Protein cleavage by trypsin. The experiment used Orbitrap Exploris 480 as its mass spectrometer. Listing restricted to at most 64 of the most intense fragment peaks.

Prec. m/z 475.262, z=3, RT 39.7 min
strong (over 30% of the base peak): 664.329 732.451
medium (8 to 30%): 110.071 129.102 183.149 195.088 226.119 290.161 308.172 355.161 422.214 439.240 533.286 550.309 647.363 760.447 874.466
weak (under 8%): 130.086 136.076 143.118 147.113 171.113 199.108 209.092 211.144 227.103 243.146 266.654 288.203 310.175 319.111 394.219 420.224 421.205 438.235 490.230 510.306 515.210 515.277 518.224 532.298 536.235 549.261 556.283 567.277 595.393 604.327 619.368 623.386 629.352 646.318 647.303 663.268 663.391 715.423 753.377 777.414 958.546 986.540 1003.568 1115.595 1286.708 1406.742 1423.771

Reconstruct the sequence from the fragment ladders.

The precursor at m/z 475.262 with charge 3+ has a neutral mass of 1422.764 Da.

y series, read from the C-terminus, beginning at water plus a proton (19.018):
y1 147.113: +128.095 = K
y2 310.175: +163.062 = Y
y3 438.235: +128.060 = Q
y4 567.277: +129.042 = E
y5 664.329: +97.052 = P
y6 777.414: +113.085 = L/I
y7 874.466: +97.052 = P
y(n) 1286.708: +412.242 = a gap, not read here
MH+ exceeds the last y ion by 137.06, corresponding to H

Take a proton (1.007) as the start and read the b series from the N-terminus:
b2 195.088: +194.081 = perhaps G + H (order unknown)
b3 308.172: +113.084 = L/I
b4 422.214: +114.042 = N
b5 550.309: +128.095 = K
b6 647.363: +97.054 = P
b7 760.447: +113.084 = L/I
b9 986.540: +226.093 = perhaps E + P (order unknown)
Delta mass, final b ion to full peptide (MH+ minus water): 419.22 = a gap, not read here

Joining the ladders at b 195.088 and y 1286.708: 57.02 = G

The matched sequence, HGLNKPIPEQYK, has a theoretical mass of 1422.762 Da. Telling L from I takes more than these masses.

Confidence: 0.99
Marked peaks: y1 at 147.113; y2 at 310.175; y3 at 438.235; y4 at 567.277; y5 at 664.329; y6 at 777.414; y7 at 874.466; y11 at 1286.708; b2 at 195.088; b3 at 308.172; b4 at 422.214; b5 at 550.309; b6 at 647.363; b7 at 760.447; b9 at 986.540; y1-H2O at 129.102; y1-NH3 at 130.086; y3-H2O at 420.224; y3-NH3 at 421.205; y4-H2O at 549.261; y5-H2O at 646.318; y5-NH3 at 647.303; b3-H2O at 290.161; b5-H2O at 532.298; b5-NH3 at 533.286; b5-H2O(2+) at 266.654; b6-H2O at 629.352; a4 at 394.219; a6 at 619.368; a7 at 732.451; a9 at 958.546; precursor at 1423.771; internal-GL-CO at 143.118; internal-GL at 171.113; internal-PI-CO at 183.149; internal-PE-CO at 199.108; internal-PE-H2O at 209.092; internal-PI at 211.144; internal-PE at 227.103; internal-NK at 243.146; internal-PEQ at 355.161; internal-PEQY at 518.224; immonium H at 110.071; immonium Y at 136.076